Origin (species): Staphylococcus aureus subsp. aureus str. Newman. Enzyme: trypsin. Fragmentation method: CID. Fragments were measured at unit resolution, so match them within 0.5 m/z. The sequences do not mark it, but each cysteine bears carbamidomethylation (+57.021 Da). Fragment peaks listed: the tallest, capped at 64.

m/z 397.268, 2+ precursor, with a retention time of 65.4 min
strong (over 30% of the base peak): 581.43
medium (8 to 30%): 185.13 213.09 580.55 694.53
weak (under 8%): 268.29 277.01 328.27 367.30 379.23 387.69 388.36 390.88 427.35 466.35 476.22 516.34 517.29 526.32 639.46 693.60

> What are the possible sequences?
VLDVVIK[+8.0142]
Confidence in the match: high

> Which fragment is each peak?
581.43 y(5); 185.13 a(2); 694.53 y(6); 213.09 b(2); 466.35 y(4); 526.32 b(5); 639.46 b(6); 328.27 b(3); 268.29 y(2); 367.30 y(3); 427.35 b(4)

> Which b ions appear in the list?
b2, b3, b4, b5 and b6.

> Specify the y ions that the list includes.
y2, y3, y4, y5 and y6.